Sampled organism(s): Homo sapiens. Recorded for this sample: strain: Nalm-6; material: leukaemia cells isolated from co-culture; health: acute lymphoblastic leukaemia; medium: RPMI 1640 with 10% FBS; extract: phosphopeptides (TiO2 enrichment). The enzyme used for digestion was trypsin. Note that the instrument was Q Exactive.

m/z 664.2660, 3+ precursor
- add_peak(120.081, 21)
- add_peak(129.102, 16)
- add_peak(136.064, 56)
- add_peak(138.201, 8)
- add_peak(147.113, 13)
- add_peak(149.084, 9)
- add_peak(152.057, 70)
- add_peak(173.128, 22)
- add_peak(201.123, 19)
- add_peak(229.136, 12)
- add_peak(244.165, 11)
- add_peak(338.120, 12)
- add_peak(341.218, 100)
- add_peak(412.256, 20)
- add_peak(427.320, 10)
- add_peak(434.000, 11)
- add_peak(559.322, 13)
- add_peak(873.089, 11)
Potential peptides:
1) RT(ph)PS(ph)DDEEDNLFAPPK, 90%
Molecular formula: C78H121N21O36P2
Cleavages seen: 6 of 15
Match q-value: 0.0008
Measured neutral mass: 1989.776 Da
Order not shown by the fragments: R1-T2, P3-L11
Explained peaks:
y3: 341.218
imm. F: 120.081
y4: 412.256
y1-H2O: 129.102
y1: 147.113
y5: 559.322
b2: 338.120
y2: 244.165